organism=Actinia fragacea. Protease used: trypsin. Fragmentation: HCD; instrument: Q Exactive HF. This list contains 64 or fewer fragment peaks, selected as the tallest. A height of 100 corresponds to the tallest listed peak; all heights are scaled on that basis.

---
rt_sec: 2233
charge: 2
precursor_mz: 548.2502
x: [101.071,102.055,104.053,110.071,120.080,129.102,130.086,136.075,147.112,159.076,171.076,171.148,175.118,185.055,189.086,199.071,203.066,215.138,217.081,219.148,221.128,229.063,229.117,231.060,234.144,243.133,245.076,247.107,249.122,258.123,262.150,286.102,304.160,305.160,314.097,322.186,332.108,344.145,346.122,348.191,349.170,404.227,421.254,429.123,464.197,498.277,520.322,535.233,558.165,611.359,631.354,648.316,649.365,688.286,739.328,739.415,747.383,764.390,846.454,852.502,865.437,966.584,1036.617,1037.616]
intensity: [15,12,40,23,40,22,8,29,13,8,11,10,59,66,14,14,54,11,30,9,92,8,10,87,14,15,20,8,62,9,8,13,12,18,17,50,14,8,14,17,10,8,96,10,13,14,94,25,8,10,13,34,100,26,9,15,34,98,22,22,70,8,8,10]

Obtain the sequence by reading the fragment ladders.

The precursor at m/z 548.2502 with charge 2+ has a neutral mass of 1094.486 Da.

y ladder as read from the C-terminus, with water plus a proton (19.018) as the base:
y1 175.118: +156.100 = R
y2 322.186: +147.068 = F
y3 421.254: +99.068 = V
y4 520.322: +99.068 = V
y5 649.365: +129.043 = E
y6 764.390: +115.025 = D
y7 865.437: +101.047 = T
Subtracting the last y ion from MH+: 230.06 = perhaps D + D

b series, N-terminal end first, starting from the mass of a proton (1.007):
b2 231.060: +230.053 = perhaps D + D
b3 332.108: +101.048 = T

The steps fix {230.053}TDEVVFR, where a mass stands for residues that they leave open.

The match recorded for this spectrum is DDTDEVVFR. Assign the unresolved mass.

DD accounts for the 230.053 gap (calc. 230.054).
Calculated mass 1094.488 Da; observed 1094.486 Da.

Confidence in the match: very strong, 99%
Labelled peaks: 102.055 -> E immonium, 120.080 -> F immonium, 175.118 -> y1, 189.086 -> internal-DT-CO, 199.071 -> internal-DT-H2O, 203.066 -> a2, 217.081 -> internal-DT, 229.117 -> internal-EV, 231.060 -> b2, 245.076 -> internal-DE, 305.160 -> y2-NH3, 314.097 -> b3-H2O, 322.186 -> y2, 332.108 -> b3, 344.145 -> internal-DEV, 346.122 -> internal-TDE, 404.227 -> y3-NH3, 421.254 -> y3, 429.123 -> b4-H2O, 520.322 -> y4, 558.165 -> b5-H2O, 631.354 -> y5-H2O, 649.365 -> y5, 764.390 -> y6, 865.437 -> y7